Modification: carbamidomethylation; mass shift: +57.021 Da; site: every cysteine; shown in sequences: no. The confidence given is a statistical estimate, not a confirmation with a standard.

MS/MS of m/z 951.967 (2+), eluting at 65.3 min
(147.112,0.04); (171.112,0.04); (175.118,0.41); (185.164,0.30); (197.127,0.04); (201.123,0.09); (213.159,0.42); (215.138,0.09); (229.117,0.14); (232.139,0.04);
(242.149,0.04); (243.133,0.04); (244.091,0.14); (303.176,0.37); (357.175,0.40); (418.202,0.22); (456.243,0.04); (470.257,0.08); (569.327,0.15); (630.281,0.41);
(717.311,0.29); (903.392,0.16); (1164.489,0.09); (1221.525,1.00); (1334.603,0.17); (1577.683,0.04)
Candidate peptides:
1. LVIDQIGGGFWSPDDAGR (firm)
PTMs: none
Molecular formula: C85H127N23O27
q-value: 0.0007
Neutral mass: 1901.919 Da
Order taken from the database: L1-V2, D4-Q5, G8-F10, P13-D14
Annotation:
m/z 171.112: int IG
m/z 175.118: y1
m/z 185.164: a2
m/z 201.123: int ID-CO
m/z 213.159: b2
m/z 229.117: int ID
m/z 232.139: y2
m/z 242.149: int QI
m/z 244.091: int DQ
m/z 303.176: y3
m/z 357.175: int IDQ
m/z 418.202: y4
m/z 456.243: int VIDQ
m/z 470.257: int IDQI
m/z 569.327: b5
m/z 630.281: y6
m/z 717.311: y7
m/z 903.392: y8
m/z 1164.489: y11
m/z 1221.525: y12
m/z 1334.603: y13
m/z 1577.683: y15

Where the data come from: Enzyme: trypsin. The measurements were made on Q Exactive HF.